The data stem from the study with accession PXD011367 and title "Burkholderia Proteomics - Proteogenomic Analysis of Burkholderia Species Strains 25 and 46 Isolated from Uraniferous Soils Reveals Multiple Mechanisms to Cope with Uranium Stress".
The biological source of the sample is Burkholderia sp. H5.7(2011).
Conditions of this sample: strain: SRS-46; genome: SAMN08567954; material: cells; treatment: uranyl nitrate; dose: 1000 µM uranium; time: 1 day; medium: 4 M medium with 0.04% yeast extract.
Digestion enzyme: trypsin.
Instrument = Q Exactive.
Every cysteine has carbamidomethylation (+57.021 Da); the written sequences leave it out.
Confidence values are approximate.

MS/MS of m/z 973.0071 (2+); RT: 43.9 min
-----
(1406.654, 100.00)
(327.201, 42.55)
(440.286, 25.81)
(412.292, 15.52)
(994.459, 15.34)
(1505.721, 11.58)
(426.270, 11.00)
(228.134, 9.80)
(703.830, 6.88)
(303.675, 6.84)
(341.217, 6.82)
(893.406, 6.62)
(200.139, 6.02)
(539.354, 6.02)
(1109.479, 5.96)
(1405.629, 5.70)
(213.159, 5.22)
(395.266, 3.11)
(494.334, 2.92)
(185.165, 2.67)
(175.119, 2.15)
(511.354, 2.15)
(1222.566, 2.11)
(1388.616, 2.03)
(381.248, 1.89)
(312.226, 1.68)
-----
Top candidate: VLNIVPSLDTPTCATSTR (confidence 99%)
PTMs: only the fixed ones | Theoretical neutral mass: 1943.9986 Da | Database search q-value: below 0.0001 | Neutral mass: 1944.000 Da
Fragment assignments:
-----
(1406.654, 100.00) (y13)
(327.201, 42.55) (b3)
(440.286, 25.81) (b4)
(412.292, 15.52) (a4)
(994.459, 15.34) (y9)
(1505.721, 11.58) (y14)
(426.270, 11.00) (unknown)
(228.134, 9.80) (internal-LN)
(703.830, 6.88) (y13(2+))
(303.675, 6.84) (unknown)
(341.217, 6.82) (internal-LNI)
(893.406, 6.62) (y8)
(200.139, 6.02) (internal-LN-CO)
(539.354, 6.02) (b5)
(1109.479, 5.96) (y10)
(1405.629, 5.70) (unknown)
(213.159, 5.22) (b2)
(395.266, 3.11) (unknown)
(494.334, 2.92) (unknown)
(185.165, 2.67) (a2)
(175.119, 2.15) (y1)
(511.354, 2.15) (unknown)
(1222.566, 2.11) (y11)
(1388.616, 2.03) (unknown)
(381.248, 1.89) (unknown)
(312.226, 1.68) (unknown)
-----